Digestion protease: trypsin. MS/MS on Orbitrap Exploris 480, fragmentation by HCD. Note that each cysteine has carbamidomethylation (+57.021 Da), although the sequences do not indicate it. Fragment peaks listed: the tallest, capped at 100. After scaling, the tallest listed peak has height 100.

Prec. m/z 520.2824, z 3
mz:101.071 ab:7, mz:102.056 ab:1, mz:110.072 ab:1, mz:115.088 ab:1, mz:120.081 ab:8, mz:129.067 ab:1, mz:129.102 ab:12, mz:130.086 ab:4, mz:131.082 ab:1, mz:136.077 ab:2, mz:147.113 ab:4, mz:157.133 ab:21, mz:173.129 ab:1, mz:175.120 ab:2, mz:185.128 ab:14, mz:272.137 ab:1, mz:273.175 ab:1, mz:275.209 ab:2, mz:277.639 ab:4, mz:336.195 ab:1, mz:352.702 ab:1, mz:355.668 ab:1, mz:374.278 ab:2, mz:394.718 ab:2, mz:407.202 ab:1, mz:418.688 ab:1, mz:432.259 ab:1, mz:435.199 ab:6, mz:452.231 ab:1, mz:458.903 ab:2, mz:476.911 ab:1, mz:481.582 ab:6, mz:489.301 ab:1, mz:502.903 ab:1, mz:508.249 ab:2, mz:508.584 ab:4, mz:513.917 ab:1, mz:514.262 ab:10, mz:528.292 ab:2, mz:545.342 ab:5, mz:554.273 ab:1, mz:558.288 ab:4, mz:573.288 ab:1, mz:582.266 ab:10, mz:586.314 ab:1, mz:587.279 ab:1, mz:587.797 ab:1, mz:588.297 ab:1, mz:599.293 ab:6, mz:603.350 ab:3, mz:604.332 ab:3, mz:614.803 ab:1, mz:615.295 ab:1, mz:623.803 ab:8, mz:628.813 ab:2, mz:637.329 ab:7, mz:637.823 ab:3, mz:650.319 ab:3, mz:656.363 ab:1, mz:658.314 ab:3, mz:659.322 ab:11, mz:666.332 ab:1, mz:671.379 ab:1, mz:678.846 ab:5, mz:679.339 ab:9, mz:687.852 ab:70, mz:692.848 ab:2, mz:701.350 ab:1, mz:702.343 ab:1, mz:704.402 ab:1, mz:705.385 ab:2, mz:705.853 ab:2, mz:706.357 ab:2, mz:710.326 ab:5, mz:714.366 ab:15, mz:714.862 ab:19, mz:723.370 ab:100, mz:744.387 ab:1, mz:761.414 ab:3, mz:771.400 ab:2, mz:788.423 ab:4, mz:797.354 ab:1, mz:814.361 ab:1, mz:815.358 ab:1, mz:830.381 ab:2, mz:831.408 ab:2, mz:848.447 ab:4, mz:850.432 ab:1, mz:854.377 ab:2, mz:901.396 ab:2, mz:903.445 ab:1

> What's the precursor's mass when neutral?
Computed: 1557.825 Da. Method: (m/z − 1.00728) × 3.

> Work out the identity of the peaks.
y1 +K at 147.113 | y3 +RE at 432.259 | y4 +L at 545.342 | y4²⁺ at 273.175 | y6 +NE at 788.423 | y6²⁺ at 394.718 | y7 +D at 903.445 | y7²⁺ at 452.231 | y9²⁺ +RD at 587.797 | y10²⁺ +V at 637.329 | y11²⁺ +T at 687.852 | y11³⁺ at 458.903 | y12²⁺ +A at 723.370 | b2 +IA at 185.128 | b7 at 771.400 | y1-H2O at 129.102 | y1-NH3 at 130.086 | y10-NH3²⁺ at 628.813 | y11-H2O²⁺ at 678.846 | y11-NH3²⁺ at 679.339 | y12-H2O²⁺ at 714.366 | y12-NH3²⁺ at 714.862 | a2 at 157.133 | imm. E at 102.056 | y9²⁺ 13C at 588.297

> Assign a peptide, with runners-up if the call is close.
IATVRDDNELREK
Confidence: 90%
Probably mixed in: DRYFQSGTNDVKK (3+, m/z 519.93): b2 at 272.137 | y2 at 275.209 | y3 at 374.278 | b3 at 435.199 | y4 at 489.301 | b4 at 582.266 | y5 at 603.350 | b5 at 710.326 | y7 at 761.414 | b6 at 797.354 | y8 at 848.447 | b7 at 854.377